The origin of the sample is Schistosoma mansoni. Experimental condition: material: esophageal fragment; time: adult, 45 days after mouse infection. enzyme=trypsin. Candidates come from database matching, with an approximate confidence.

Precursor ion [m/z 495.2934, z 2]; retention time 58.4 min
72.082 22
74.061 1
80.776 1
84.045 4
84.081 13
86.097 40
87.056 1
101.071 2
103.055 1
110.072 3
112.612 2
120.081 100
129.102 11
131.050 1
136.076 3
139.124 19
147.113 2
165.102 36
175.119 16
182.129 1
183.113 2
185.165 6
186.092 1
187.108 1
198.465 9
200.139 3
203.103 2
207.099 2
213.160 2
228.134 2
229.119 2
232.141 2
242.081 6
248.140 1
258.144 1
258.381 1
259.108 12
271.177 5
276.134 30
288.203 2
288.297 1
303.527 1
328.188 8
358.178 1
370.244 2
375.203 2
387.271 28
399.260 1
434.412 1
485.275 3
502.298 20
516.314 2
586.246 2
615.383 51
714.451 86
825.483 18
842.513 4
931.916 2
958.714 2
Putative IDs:
* FQVIDVLR	99%
Chemical formula: C46H76N12O12; Precursor error: +1.7 ppm; Bond coverage: 7 of 7; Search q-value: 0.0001; From protein: Actin-related protein 2/3 complex subunit (A0A5K4F1Q8); Taxon: Schistosoma mansoni; Measured neutral mass: 988.572 Da; Residues the ladder does not order: none
What each peak is:
72.082,Imm-V
84.045,Imm-Q-NH3
86.097,Imm-L/I
101.071,Imm-Q
120.081,Imm-F
175.119,y1
185.165,int. VI-CO
200.139,int. QV-CO
213.160,int. VI
228.134,int. QV
229.119,int. ID
248.140,a2
259.108,b2-NH3
271.177,y2-NH3
276.134,b2
288.203,y2
328.188,int. VID
358.178,b3-NH3
370.244,y3-NH3
375.203,b3
387.271,y3
485.275,y4-NH3
502.298,y4
615.383,y5
714.451,y6
825.483,y7-NH3
842.513,y7